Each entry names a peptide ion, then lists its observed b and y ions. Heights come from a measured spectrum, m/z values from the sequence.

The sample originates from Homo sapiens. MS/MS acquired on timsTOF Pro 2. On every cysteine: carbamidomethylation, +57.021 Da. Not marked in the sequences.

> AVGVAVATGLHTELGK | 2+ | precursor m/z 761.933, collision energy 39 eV
204.134; 61 [y2],
228.134; 47 [b3],
317.218; 66 [y3],
327.203; 60 [b4],
398.240; 100 [b5],
497.308; 30 [b6],
547.309; 21 [y5],
568.345; 35 [b7],
669.393; 82 [b8],
684.367; 27 [y6],
726.414; 58 [b9],
797.452; 33 [y7],
839.499; 11 [b10],
854.473; 38 [y8],
955.521; 33 [y9],
976.557; 19 [b11],
1026.558; 69 [y10],
1077.605; 6 [b12],
1125.626; 59 [y11],
1196.663; 35 [y12],
1206.648; 47 [b13],
1295.732; 23 [y13],
1352.753; 32 [y14],
1376.753; 25 [b15]

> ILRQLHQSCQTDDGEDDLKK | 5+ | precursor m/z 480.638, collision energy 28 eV
275.208; 36 [y2],
383.277; 43 [b3],
388.292; 44 [y3],
445.272; 16 [b7^2+],
460.222; 52 [y8^2+],
488.788; 73 [b8^2+],
503.319; 74 [y4],
517.735; 57 [y9^2+],
568.259; 100 [y10^2+],
568.803; 69 [b9^2+],
618.346; 54 [y5],
624.419; 65 [b5],
747.388; 92 [y6],
761.478; 39 [b6],
798.383; 23 [b13^2+],
804.410; 29 [y7],
919.437; 36 [y8]

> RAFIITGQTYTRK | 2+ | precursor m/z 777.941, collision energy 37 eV
303.214; 89 [y2],
668.373; 9 [y5],
702.430; 50 [b6],
759.451; 69 [b7],
853.453; 100 [y7],
954.500; 84 [y8],
1151.621; 50 [b10],
1327.737; 60 [y11]

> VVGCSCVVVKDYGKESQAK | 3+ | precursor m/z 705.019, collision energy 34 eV
374.203; 14 [y7^2+],
416.196; 17 [b4],
455.735; 19 [y8^2+],
562.283; 1 [y5],
577.296; 15 [y10^2+],
602.297; 18 [b11^2+],
626.830; 3 [y11^2+],
663.259; 15 [b6],
676.364; 10 [y12^2+],
690.378; 9 [y6],
725.899; 17 [y13^2+],
747.400; 3 [y7],
762.327; 10 [b7],
776.387; 11 [b14^2+],
805.914; 8 [y14^2+],
840.908; 12 [b15^2+],
849.430; 20 [y15^2+],
861.396; 9 [b8],
884.424; 12 [b16^2+],
910.463; 4 [y8],
929.445; 12 [y16^2+],
948.453; 9 [b17^2+],
957.956; 100 [y17^2+],
960.464; 10 [b9],
1007.490; 16 [y18^2+],
1025.490; 10 [y9],
1153.585; 7 [y10],
1203.586; 6 [b11],
1252.653; 6 [y11],
1351.722; 6 [y12]

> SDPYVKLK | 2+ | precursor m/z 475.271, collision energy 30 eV
260.197; 54 [y2],
300.119; 13 [b3],
388.292; 50 [y3],
487.360; 57 [y4],
650.424; 43 [y5],
747.476; 100 [y6]

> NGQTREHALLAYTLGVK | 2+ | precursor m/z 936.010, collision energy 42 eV
303.203; 99 [y3],
416.287; 100 [y4],
517.334; 62 [y5],
557.279; 55 [b5],
680.398; 52 [y6],
686.322; 29 [b6],
751.435; 66 [y7],
823.381; 73 [b7],
864.519; 31 [y8],
894.418; 27 [b8],
1007.502; 28 [b9],
1048.640; 47 [y10],
1120.586; 35 [b10],
1191.623; 47 [b11],
1354.686; 45 [b12]

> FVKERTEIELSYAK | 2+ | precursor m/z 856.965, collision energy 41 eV
468.245; 91 [y4],
504.282; 100 [b4],
581.329; 82 [y5],
710.372; 75 [y6],
823.456; 59 [y7],
890.473; 68 [b7],
1132.600; 24 [b9]